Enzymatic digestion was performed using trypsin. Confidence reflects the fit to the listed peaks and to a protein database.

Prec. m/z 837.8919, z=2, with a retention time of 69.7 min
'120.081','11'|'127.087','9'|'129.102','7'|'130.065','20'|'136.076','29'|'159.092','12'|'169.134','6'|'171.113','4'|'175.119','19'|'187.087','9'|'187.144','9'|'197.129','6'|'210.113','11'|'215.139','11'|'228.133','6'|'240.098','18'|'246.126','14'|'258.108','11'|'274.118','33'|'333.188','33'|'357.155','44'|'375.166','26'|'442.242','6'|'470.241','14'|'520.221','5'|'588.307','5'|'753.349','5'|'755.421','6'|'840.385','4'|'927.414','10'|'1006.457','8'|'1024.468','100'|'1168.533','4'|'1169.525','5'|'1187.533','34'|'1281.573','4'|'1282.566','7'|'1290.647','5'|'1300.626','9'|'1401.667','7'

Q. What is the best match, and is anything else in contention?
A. SWTIYPSSAFSDTGR
Assignment confidence: 99%
Other candidates: none close

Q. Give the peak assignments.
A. 175.119 -> y1, 333.188 -> y3, 753.349 -> y7, 840.385 -> y8, 927.414 -> y9, 1024.468 -> y10, 1187.533 -> y11, 1300.626 -> y12, 1401.667 -> y13, 274.118 -> b2, 375.166 -> b3, 1006.457 -> y10-18, 1169.525 -> y11-18, 357.155 -> b3-18, 470.241 -> b4-18, 246.126 -> a2, 187.144 -> internal TI-28, 197.129 -> internal TI-18, 215.139 -> internal TI, 120.081 -> imm F, 136.076 -> imm Y, 159.092 -> imm W

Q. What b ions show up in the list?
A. b2 and b3.

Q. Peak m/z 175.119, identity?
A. Ion y1 is the peak at m/z 175.119: the last residue (R), charge 1+.

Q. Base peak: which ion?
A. m/z: 1024.468 | Ion: y10 | Description: the last 10 residues (PSSAFSDTGR), charge 1+